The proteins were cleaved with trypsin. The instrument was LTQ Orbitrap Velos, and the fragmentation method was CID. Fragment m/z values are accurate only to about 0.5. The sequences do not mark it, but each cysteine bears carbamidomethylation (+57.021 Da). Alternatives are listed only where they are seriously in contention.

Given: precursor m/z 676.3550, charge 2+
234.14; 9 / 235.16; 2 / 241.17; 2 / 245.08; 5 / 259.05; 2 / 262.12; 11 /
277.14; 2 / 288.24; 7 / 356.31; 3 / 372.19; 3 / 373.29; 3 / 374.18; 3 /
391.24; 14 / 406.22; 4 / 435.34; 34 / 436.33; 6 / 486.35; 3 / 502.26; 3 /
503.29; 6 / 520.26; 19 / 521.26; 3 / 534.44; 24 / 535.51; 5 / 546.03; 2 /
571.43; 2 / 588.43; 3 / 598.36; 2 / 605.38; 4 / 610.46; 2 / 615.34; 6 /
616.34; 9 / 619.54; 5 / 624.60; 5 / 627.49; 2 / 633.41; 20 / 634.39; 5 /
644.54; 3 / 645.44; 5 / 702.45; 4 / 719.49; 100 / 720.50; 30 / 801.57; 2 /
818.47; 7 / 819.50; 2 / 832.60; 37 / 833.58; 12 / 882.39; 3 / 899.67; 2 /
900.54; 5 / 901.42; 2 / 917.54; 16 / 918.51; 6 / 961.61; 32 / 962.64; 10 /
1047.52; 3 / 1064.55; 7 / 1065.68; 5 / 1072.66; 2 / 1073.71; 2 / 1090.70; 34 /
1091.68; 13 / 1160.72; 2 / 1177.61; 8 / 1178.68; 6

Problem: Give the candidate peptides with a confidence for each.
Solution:
#1 NFEELGQVFLR (99%)

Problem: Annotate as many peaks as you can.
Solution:
| m/z | ion |
|---|---|
| 288.24 | y2 |
| 435.34 | y3 |
| 534.44 | y4 |
| 719.49 | y6 |
| 832.60 | y7 |
| 961.61 | y8 |
| 1090.70 | y9 |
| 619.54 | y10++ |
| 262.12 | b2 |
| 391.24 | b3 |
| 520.26 | b4 |
| 633.41 | b5 |
| 818.47 | b7 |
| 917.54 | b8 |
| 1064.55 | b9 |
| 1177.61 | b10 |
| 645.44 | y5-NH3 |
| 702.45 | y6-NH3 |
| 1072.66 | y9-H2O |
| 245.08 | b2-NH3 |
| 374.18 | b3-NH3 |
| 502.26 | b4-H2O |
| 503.29 | b4-NH3 |
| 615.34 | b5-H2O |
| 616.34 | b5-NH3 |
| 900.54 | b8-NH3 |
| 1047.52 | b9-NH3 |
| 1160.72 | b10-NH3 |
| 234.14 | a2 |
| 605.38 | a5 |
| 436.33 | y3 iso1 |
| 521.26 | b4 iso1 |
| 535.51 | y4 iso1 |
| 634.39 | b5 iso1 |
| 720.50 | y6 iso1 |
| 819.50 | b7 iso1 |
| 833.58 | y7 iso1 |
| 901.42 | b8-NH3 iso1 |
| 918.51 | b8 iso1 |
| 962.64 | y8 iso1 |
| 1065.68 | b9 iso1 |
| 1091.68 | y9 iso1 |
| 1178.68 | b10 iso1 |

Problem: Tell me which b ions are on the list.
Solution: b2, b3, b4, b5, b7, b8, b9 and b10.